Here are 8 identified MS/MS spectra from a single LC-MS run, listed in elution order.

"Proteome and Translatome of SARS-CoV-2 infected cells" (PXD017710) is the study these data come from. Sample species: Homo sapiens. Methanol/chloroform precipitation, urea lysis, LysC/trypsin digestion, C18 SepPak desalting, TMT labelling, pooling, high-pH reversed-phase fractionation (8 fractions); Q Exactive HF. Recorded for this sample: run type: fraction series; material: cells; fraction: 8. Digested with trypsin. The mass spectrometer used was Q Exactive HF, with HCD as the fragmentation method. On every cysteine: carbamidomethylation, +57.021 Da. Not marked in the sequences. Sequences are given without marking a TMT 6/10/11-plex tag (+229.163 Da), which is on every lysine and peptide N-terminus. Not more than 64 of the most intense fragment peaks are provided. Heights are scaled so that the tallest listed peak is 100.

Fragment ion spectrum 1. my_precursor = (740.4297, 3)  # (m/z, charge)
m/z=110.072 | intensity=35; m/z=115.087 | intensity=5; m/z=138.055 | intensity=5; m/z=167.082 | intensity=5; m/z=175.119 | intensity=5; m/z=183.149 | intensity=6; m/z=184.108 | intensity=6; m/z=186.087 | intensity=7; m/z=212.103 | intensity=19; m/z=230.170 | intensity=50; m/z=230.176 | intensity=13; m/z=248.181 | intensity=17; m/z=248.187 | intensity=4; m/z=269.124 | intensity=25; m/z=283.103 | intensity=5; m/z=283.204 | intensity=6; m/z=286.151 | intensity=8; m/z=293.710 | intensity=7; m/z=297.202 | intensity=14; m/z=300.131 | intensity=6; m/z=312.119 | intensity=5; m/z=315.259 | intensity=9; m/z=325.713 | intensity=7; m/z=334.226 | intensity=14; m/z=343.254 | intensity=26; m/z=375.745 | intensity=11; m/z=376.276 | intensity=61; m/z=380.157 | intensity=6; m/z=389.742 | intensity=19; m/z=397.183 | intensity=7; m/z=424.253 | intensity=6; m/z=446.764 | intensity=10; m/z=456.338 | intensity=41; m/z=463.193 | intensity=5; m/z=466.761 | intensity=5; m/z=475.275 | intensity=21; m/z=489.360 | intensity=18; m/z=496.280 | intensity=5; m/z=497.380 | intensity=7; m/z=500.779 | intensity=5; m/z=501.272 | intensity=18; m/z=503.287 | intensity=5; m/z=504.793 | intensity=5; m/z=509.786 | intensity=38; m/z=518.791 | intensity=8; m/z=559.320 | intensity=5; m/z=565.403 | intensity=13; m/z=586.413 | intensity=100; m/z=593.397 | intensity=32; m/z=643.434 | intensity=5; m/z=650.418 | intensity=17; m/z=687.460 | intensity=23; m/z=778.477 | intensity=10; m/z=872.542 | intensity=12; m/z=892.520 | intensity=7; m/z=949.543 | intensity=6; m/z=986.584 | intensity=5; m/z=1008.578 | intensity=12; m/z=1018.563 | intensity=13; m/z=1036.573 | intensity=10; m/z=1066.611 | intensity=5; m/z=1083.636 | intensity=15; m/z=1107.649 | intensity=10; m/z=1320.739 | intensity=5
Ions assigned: 376.276 y1, 489.360 y2, 586.413 y3, 293.710 y3++, 687.460 y4, 872.542 y6, 986.584 y7, 1083.636 y8, 343.254 b1, 456.338 b2, 593.397 b3, 297.202 b3++, 650.418 b4, 325.713 b4++, 778.477 b5, 389.742 b5++, 892.520 b6, 446.764 b6++, 949.543 b7, 475.275 b7++, 1036.573 b8, 518.791 b8++, 1066.611 y8-NH3, 466.761 b7-NH3++, 1018.563 b8-H2O, 509.786 b8-H2O++, 559.320 b9-H2O++, 315.259 a1, 565.403 a3, 1008.578 a8, 184.108 internal PN-CO, 186.087 internal GQ, 212.103 internal PN, 269.124 internal PNG, 300.131 internal GQN, 397.183 internal PNGQ, 110.072 imm(H), 230.170 tag ion
Peptide: LLHGQNGSVPNGQTPLK at M+1 (confidence 99%)
Calculated mass: 2217.2635 Da; Share of listed intensity explained: 79%; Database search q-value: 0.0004; Protein match: Dyslexia-associated protein KIAA0319-like protein (KIAA0319L, Q8IZA0)

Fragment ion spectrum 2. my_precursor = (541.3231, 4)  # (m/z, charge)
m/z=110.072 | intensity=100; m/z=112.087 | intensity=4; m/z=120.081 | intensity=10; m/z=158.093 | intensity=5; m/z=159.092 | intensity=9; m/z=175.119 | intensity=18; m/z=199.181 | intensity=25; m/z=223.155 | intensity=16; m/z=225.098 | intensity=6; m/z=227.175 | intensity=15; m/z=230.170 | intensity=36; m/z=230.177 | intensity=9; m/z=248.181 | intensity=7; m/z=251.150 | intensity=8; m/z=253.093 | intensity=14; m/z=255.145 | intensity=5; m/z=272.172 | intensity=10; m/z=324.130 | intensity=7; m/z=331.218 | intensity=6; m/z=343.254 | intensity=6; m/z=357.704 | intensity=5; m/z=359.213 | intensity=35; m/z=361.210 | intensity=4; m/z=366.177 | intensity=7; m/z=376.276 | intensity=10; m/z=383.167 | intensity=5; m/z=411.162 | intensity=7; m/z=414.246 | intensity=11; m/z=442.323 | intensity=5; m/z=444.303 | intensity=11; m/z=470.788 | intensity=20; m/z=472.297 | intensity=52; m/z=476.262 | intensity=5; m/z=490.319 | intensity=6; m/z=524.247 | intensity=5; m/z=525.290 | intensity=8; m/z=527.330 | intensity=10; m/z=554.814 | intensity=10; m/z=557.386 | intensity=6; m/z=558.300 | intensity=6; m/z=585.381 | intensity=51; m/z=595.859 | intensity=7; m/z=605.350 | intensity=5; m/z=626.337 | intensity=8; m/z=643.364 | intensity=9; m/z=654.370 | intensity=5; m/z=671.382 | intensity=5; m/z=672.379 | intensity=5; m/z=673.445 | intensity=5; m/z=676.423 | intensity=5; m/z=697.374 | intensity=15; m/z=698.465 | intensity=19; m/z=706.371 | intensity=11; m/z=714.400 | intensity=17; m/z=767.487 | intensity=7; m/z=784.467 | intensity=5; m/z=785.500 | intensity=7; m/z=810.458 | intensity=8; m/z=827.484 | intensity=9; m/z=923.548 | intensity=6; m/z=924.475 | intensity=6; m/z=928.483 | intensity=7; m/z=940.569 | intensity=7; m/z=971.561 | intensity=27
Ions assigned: 175.119 y1, 272.172 y2, 643.364 y6, 714.400 y7, 357.704 y7++, 827.484 y8, 414.246 y8++, 940.569 y9, 470.788 y9++, 527.330 y10++, 595.859 y11++, 359.213 b1, 472.297 b2, 585.381 b3, 698.465 b4, 785.500 b5, 971.561 b7, 554.814 b8++, 158.093 y1-NH3, 255.145 y2-NH3, 525.290 y5-NH3, 626.337 y6-NH3, 697.374 y7-NH3, 810.458 y8-NH3, 923.548 y9-NH3, 767.487 b5-H2O, 331.218 a1, 444.303 a2, 557.386 a3, 199.181 internal IL-CO, 223.155 internal HI-CO, 225.098 internal DH-CO, 227.175 internal IL, 251.150 internal HI, 253.093 internal DH, 324.130 internal ADH, 366.177 internal DHI, 411.162 internal SADH, 110.072 imm(H), 112.087 imm(R-NH3), 230.170 tag ion
Peptide: EILLSADHIIIATGGRPR at M+1 (confidence 99%)
Calculated mass: 2160.2582 Da; Share of listed intensity explained: 82%; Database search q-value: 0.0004; Protein match: Thioredoxin reductase 2, mitochondrial (TXNRD2, Q9NNW7)

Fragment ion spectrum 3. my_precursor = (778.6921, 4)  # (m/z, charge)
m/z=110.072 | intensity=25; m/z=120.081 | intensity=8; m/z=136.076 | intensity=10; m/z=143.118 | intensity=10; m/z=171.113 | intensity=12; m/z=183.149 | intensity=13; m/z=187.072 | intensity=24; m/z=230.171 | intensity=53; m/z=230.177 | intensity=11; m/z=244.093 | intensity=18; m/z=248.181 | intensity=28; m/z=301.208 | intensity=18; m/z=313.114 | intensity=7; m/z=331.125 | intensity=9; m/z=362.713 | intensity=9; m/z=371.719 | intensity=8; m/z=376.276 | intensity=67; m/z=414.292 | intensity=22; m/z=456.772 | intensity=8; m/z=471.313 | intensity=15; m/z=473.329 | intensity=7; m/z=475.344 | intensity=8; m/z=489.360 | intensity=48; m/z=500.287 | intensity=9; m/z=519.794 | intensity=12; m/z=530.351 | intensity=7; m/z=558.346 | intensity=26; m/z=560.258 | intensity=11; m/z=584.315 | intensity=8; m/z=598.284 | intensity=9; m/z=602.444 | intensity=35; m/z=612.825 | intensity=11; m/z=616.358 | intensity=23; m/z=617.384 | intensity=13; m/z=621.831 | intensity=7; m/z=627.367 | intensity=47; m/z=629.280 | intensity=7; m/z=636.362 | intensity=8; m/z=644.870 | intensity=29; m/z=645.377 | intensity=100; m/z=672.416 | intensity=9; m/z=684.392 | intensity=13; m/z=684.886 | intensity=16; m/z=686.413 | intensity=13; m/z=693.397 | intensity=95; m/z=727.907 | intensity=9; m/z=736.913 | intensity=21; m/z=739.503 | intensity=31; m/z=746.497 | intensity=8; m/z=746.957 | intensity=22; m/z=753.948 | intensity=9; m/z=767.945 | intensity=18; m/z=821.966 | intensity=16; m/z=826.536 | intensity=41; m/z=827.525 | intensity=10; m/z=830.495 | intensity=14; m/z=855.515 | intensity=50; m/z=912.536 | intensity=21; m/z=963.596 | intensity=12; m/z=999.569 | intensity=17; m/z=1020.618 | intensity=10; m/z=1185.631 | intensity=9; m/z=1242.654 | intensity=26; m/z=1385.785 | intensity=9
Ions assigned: 376.276 y1, 489.360 y2, 602.444 y3, 739.503 y4, 826.536 y5, 963.596 y6, 1020.618 y7, 616.358 y9++, 644.870 y10++, 1385.785 y11, 693.397 y11++, 736.913 y12++, 821.966 y14++, 301.208 b1, 414.292 b2, 471.313 b3, 558.346 b4, 645.377 b5, 855.515 b7, 912.536 b8, 999.569 b9, 1185.631 b11, 1242.654 b12, 636.362 y10-NH3++, 684.392 y11-H2O++, 684.886 y11-NH3++, 727.907 y12-H2O++, 627.367 b5-H2O, 530.351 a4, 617.384 a5, 827.525 a7, 143.118 internal IG-CO, 171.113 internal IG, 187.072 internal GE, 244.093 internal GEG, 331.125 internal GSGE, 560.258 internal PGPNGH, 110.072 imm(H), 230.171 tag ion
Peptide: AIGSSPLGSGEGLLGLSPGPNGHSHLLK at M+1 (confidence 99%)
Calculated mass: 3109.7290 Da; Share of listed intensity explained: 79%; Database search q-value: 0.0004; Protein match: Ribonucleoprotein PTB-binding 1 (RAVER1, Q8IY67)

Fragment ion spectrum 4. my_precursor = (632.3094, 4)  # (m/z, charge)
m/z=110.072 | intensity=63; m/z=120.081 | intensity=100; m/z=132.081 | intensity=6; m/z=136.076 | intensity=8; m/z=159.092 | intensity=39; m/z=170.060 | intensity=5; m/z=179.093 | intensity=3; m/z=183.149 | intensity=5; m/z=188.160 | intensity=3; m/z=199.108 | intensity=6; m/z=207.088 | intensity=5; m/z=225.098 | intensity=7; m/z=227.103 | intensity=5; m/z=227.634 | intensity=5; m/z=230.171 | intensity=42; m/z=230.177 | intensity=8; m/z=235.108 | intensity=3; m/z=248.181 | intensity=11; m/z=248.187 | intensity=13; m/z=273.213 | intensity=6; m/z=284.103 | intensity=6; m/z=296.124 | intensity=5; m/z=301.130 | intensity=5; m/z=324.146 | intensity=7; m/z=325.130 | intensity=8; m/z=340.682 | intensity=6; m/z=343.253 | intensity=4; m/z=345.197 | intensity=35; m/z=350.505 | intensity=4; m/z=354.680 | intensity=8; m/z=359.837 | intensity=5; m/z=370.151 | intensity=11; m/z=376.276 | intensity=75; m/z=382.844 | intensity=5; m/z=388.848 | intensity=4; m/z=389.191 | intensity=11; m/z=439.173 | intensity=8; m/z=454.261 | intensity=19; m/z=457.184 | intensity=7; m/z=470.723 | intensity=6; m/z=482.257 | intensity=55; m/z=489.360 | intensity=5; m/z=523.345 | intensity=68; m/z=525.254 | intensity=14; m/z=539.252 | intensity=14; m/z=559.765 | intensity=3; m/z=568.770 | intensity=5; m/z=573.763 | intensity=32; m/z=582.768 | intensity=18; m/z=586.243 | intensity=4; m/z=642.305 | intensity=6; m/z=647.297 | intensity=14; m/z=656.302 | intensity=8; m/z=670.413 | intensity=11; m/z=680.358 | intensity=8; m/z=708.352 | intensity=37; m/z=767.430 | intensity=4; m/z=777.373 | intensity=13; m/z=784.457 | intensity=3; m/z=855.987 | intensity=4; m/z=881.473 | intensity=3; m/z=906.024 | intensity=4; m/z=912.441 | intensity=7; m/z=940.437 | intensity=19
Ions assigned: 376.276 y1, 523.345 y2, 670.413 y3, 784.457 y4, 345.197 b1, 482.257 b2, 708.352 b4, 354.680 b4++, 777.373 b5, 389.191 b5++, 940.437 b6, 470.723 b6++, 539.252 b7++, 359.837 b7+++, 582.768 b8++, 388.848 b8+++, 656.302 b9++, 767.430 y4-NH3, 881.473 y5-NH3, 573.763 b8-H2O++, 647.297 b9-H2O++, 454.261 a2, 680.358 a4, 912.441 a6, 199.108 internal PE-CO, 207.088 internal HS-H2O, 225.098 internal HS, 227.103 internal PE, 235.108 internal SF, 296.124 internal PES[-18.0106], 301.130 internal YH, 370.151 internal S[-18.0106]YH, 457.184 internal S[-18.0106]YHS, 110.072 imm(H), 120.081 imm(F), 136.076 imm(Y), 159.092 imm(W), 230.171 tag ion
Peptide: DHPES[-18.0106]YHSFMWNNFFK (confidence 90%)
Calculated mass: 2525.1992 Da; Share of listed intensity explained: 83%; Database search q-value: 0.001; Protein match: Glucosamine-6-phosphate deaminase 1 (GNPDA1, P46926)

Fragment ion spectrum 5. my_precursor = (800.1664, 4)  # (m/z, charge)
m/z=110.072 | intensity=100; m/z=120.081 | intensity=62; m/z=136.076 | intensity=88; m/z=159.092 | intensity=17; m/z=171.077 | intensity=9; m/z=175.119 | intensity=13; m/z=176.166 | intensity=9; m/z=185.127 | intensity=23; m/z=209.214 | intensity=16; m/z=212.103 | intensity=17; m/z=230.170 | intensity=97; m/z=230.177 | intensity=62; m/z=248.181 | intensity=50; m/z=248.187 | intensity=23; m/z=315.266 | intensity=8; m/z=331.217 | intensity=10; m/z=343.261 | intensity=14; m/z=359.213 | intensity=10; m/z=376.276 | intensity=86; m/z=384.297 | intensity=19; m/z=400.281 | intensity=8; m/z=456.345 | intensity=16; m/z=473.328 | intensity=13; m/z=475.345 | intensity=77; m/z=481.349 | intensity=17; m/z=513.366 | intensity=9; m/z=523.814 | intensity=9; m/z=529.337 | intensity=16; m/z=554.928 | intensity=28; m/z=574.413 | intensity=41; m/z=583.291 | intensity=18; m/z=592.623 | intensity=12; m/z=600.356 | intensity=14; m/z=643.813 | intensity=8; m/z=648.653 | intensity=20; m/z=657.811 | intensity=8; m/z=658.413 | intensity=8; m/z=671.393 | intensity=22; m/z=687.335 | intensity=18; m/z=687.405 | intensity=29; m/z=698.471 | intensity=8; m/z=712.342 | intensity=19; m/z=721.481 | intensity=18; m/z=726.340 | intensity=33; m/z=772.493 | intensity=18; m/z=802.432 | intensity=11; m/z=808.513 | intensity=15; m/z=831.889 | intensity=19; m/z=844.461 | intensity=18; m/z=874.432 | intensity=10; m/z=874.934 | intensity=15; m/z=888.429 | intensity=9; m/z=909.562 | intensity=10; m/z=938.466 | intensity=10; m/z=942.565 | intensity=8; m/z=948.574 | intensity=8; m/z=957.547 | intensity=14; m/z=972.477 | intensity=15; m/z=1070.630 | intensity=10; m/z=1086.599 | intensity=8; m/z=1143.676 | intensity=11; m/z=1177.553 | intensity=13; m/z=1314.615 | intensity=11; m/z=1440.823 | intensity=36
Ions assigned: 376.276 y1, 475.345 y2, 574.413 y3, 721.481 y4, 808.513 y5, 909.562 y6, 359.213 b1, 600.356 b3, 671.393 b4, 802.432 b5, 1177.553 b8, 1314.615 b9, 657.811 b9++, 726.340 b10++, 831.889 b12++, 554.928 b12+++, 888.429 b13++, 592.623 b13+++, 972.477 b15-H2O++, 331.217 a1, 212.103 internal PN, 110.072 imm(H), 120.081 imm(F), 136.076 imm(Y), 230.170 tag ion
Peptide: EIQAMSQCHHPNIVSYYTSFVVK at M+1 (confidence 99%)
Calculated mass: 3195.6251 Da; Share of listed intensity explained: 56%; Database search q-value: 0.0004; Protein match: Serine/threonine-protein kinase OSR1 (OXSR1, O95747)

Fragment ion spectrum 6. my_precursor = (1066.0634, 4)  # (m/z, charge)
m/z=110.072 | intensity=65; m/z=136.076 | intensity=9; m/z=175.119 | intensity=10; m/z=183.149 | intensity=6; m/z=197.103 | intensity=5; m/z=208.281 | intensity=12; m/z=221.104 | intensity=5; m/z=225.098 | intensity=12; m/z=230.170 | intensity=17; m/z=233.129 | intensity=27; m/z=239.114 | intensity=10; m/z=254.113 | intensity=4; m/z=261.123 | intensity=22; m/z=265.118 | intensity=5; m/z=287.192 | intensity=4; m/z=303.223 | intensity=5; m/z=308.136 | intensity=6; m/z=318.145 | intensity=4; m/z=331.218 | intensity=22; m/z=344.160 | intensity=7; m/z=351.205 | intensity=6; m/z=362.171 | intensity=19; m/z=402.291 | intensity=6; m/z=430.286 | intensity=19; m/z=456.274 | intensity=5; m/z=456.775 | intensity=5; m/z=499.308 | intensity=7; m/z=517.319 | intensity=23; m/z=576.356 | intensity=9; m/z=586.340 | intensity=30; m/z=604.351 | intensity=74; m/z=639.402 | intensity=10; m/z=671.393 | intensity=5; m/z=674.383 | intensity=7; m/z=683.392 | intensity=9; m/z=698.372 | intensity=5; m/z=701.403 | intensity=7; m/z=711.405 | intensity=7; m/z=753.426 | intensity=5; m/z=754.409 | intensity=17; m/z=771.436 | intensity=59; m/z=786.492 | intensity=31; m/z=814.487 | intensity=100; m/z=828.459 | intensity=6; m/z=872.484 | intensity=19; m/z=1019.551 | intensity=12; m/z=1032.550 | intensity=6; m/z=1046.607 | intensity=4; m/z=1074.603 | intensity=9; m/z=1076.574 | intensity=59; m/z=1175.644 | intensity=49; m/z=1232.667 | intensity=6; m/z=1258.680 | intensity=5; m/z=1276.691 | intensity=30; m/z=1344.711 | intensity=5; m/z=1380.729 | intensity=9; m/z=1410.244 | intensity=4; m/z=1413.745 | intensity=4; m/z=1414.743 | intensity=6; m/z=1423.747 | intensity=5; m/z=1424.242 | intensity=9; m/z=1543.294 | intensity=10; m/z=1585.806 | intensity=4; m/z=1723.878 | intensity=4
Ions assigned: 175.119 y1, 674.383 y6, 771.436 y7, 872.484 y8, 1019.551 y9, 1076.574 y10, 1276.691 y12, 1413.745 y13, 331.218 b1, 430.286 b2, 517.319 b3, 604.351 b4, 701.403 b5, 814.487 b6, 1074.603 b8, 1175.644 b9, 1344.711 b24++, 1423.747 b26++, 753.426 y7-H2O, 754.409 y7-NH3, 1258.680 y12-H2O, 698.372 y13-H2O++, 499.308 b3-H2O, 586.340 b4-H2O, 683.392 b5-H2O, 1414.743 b26-H2O++, 303.223 a1, 402.291 a2, 576.356 a4, 786.492 a6, 1046.607 a8, 197.103 internal SH-CO, 221.104 internal HT-H2O, 225.098 internal SH, 233.129 internal PY-CO, 239.114 internal HT, 261.123 internal PY, 265.118 internal YT, 344.160 internal PYT-H2O, 362.171 internal PYT, 110.072 imm(H), 136.076 imm(Y), 230.170 tag ion, 1424.242 b26++ 13C
Peptide: TVSSPIPYTPSPSSSRPISPGLSYASHTVGFTPPTSLTR at M+2 (confidence 90%)
Calculated mass: 4258.2113 Da; Share of listed intensity explained: 87%; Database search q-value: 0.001; Protein match: Coiled-coil domain-containing protein 6 (CCDC6, Q16204)

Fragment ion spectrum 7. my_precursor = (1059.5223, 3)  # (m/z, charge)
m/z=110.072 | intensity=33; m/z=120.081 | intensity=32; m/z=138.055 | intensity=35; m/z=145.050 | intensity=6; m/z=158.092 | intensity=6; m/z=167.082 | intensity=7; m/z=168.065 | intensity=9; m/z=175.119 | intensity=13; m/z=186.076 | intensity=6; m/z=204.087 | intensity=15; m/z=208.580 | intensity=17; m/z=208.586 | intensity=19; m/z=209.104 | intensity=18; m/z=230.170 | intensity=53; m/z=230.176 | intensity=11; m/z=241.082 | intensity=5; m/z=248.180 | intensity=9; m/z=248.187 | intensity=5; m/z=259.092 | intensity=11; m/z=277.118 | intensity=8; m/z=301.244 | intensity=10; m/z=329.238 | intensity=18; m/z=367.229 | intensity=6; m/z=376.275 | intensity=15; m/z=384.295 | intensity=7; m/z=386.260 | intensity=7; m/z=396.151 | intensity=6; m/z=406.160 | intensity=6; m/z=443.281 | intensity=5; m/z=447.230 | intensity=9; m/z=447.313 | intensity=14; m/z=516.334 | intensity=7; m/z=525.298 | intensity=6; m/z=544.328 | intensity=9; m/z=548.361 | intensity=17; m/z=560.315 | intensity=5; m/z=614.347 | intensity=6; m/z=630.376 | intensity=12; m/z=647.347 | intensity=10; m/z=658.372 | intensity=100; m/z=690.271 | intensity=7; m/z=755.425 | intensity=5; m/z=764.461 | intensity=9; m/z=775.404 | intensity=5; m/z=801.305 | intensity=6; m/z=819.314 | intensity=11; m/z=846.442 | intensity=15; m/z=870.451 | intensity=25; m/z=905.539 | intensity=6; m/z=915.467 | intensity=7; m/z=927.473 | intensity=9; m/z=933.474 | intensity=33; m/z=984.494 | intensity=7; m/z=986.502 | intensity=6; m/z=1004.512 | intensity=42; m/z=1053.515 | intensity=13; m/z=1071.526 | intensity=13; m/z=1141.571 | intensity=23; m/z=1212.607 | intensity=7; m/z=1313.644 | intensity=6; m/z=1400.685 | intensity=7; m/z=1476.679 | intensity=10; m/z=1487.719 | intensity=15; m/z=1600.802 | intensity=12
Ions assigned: 175.119 y1, 447.230 y5, 560.315 y6, 647.347 y7, 775.404 y8, 846.442 y9, 933.474 y10, 1004.512 y11, 1141.571 y12, 1212.607 y13, 1313.644 y14, 1400.685 y15, 1487.719 y16, 1600.802 y17, 329.238 b1, 386.260 b2, 443.281 b3, 544.328 b4, 658.372 b5, 755.425 b6, 870.451 b7, 927.473 b8, 984.494 b9, 1071.526 b10, 1476.679 b13, 158.092 y1-NH3, 915.467 y10-H2O, 986.502 y11-H2O, 301.244 a1, 516.334 a4, 630.376 a5, 1053.515 parent-NH3+++, 209.104 internal AH, 241.082 internal EE-H2O, 259.092 internal EE, 277.118 internal FE, 406.160 internal FEE, 110.072 imm(H), 120.081 imm(F), 230.170 tag ion
Peptide: VGGTNPN[+0.9840]GGSFEEVLSSTAHASAQSLAGGSR at M+1 (confidence 90%)
Calculated mass: 3174.5381 Da; Share of listed intensity explained: 72%; Protein match: Tumor protein D53 (TPD52L1, Q16890)

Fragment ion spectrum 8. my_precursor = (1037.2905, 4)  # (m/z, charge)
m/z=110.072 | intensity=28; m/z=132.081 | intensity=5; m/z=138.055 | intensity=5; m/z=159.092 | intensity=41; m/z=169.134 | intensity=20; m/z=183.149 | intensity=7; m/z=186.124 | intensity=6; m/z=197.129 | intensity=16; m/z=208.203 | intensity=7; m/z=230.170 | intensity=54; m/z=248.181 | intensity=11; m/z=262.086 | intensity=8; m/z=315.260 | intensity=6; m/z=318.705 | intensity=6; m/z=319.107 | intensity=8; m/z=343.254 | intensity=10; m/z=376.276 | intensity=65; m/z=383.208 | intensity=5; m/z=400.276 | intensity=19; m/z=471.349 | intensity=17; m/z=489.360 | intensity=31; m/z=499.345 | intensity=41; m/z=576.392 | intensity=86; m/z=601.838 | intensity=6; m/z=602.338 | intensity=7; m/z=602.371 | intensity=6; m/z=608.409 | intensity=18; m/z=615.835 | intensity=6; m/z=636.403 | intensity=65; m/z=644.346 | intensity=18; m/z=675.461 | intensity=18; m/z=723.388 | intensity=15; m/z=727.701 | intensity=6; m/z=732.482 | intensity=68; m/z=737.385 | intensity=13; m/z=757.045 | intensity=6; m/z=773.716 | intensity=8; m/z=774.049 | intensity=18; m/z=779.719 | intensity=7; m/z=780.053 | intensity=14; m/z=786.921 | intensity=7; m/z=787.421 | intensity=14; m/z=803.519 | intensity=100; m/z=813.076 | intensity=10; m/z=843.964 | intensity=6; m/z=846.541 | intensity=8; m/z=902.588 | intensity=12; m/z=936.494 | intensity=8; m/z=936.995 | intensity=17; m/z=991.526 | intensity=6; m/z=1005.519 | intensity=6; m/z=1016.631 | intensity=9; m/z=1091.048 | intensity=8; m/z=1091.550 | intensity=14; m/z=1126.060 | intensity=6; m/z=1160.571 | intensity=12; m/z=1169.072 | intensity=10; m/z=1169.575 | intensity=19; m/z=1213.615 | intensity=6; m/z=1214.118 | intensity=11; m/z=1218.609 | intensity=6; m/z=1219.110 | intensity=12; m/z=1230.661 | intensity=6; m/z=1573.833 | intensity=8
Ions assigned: 376.276 y1, 489.360 y2, 576.392 y3, 675.461 y4, 732.482 y5, 803.519 y6, 902.588 y7, 1016.631 y8, 343.254 b1, 400.276 b2, 499.345 b3, 636.403 b4, 318.705 b4++, 846.541 b6, 1230.661 b9, 615.835 b9++, 644.346 b10++, 737.385 b11++, 786.921 b12++, 936.494 b15++, 1091.048 b18++, 727.701 b18+++, 601.838 y10-H2O++, 602.338 y10-NH3++, 1169.072 b20-H2O++, 1218.609 b21-H2O++, 315.260 a1, 471.349 a3, 608.409 a4, 169.134 internal VP-CO, 197.129 internal VP, 262.086 internal M[+15.9949]N, 319.107 internal GM[+15.9949]N, 383.208 internal PVW, 110.072 imm(H), 159.092 imm(W), 230.170 tag ion, 787.421 b12++ 13C, 936.995 b15++ 13C, 1091.550 b18++ 13C, 1169.575 b20-H2O++ 13C, 1219.110 b21-H2O++ 13C
Peptide: LGVHPLSCHGWVLGEHGDSSVPVWSGM[+15.9949]NVAGVSLK at M+3 (confidence 95%)
Calculated mass: 4142.1236 Da; Share of listed intensity explained: 83%; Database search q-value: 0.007; Protein match: L-lactate dehydrogenase A chain (LDHA, P00338)